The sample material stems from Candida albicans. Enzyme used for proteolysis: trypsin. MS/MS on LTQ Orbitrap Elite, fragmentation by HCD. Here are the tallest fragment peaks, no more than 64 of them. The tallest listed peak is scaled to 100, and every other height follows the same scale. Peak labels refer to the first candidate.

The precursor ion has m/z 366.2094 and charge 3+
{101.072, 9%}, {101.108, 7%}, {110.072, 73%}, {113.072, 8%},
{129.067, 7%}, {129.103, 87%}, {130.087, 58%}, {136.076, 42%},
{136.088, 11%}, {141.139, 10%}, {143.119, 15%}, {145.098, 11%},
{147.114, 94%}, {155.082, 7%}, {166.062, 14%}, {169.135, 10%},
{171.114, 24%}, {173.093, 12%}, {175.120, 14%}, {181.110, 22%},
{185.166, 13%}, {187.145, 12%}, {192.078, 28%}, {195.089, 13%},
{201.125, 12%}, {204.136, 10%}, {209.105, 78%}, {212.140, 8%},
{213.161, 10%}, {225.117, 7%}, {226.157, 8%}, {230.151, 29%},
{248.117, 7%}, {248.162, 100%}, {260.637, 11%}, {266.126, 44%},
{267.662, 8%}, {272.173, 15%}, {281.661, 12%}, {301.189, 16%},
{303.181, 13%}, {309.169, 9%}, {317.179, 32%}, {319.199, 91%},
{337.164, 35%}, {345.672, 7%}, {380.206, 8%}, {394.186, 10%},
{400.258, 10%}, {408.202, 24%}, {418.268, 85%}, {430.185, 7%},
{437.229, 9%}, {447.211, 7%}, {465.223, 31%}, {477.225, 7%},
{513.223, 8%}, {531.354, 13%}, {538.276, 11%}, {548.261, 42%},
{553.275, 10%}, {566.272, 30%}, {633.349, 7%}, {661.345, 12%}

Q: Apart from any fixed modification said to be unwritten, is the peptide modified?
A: No reportable modification.

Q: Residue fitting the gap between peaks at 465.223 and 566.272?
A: It works out to 101.049, which fits threonine (T) (residue mass 101.048).

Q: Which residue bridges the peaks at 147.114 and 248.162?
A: Subtraction gives 101.048, which matches the residue mass of threonine (T) (101.048).

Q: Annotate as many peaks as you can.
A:
147.114 y1
248.162 y2
319.199 y3
418.268 y4
531.354 y5
209.105 b2
266.126 b3
337.164 b4
408.202 b5
465.223 b6
566.272 b7
129.103 y1-H2O
130.087 y1-NH3
230.151 y2-H2O
301.189 y3-H2O
400.258 y4-H2O
201.125 y4-NH3++
248.117 b3-H2O
447.211 b6-H2O
548.261 b7-H2O
661.345 b8-H2O
181.110 a2
309.169 a4
380.206 a5
437.229 a6
538.276 a7
101.072 internal GA-CO
129.067 internal GA
143.119 internal VA-CO
145.098 internal AT-CO
155.082 internal AT-H2O
171.114 internal VA
173.093 internal AT
185.166 internal IV-CO
195.089 internal HG
213.161 internal IV
101.108 imm(K)
110.072 imm(H)

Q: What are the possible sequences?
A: AHGAAGTIVATK
Est. probability: 0.99

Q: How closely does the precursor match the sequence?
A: The expected m/z is 366.2085, making the error +2.5 ppm.